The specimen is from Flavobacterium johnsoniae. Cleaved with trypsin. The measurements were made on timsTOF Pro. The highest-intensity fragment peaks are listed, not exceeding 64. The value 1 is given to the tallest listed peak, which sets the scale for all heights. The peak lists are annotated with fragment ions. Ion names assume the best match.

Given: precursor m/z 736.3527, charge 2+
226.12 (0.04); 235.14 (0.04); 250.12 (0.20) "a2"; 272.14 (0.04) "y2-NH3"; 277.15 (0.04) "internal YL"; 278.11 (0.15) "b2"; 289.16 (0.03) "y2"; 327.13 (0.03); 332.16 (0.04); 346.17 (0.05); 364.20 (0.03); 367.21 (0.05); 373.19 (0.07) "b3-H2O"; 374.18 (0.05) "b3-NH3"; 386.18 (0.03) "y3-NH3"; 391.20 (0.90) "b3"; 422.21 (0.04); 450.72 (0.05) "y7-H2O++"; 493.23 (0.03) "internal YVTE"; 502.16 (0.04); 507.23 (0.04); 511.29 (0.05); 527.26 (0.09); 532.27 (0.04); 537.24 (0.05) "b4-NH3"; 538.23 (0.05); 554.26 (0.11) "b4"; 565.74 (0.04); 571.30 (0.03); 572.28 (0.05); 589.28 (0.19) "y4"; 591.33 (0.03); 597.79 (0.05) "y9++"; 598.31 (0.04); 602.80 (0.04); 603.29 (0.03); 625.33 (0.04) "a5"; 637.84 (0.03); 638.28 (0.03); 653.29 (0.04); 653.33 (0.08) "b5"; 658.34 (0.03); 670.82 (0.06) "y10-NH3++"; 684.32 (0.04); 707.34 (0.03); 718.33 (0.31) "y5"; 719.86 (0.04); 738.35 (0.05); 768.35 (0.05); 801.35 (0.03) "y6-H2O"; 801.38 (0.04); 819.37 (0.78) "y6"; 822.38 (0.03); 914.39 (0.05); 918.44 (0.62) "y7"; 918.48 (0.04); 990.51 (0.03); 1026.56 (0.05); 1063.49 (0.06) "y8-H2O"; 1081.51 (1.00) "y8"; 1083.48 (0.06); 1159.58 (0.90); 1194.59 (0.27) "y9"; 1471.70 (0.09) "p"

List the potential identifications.
* NYLYVTEWNNR, very strong, 99%

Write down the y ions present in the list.
y2, y4, y5, y6, y7, y8 and y9.

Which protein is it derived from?
Lipoprotein (SAMN05444388_105202, A0A1M5P1G2), residues 80 to 90; it is shared, with other genes numbering 1.

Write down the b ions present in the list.
b2, b3, b4 and b5.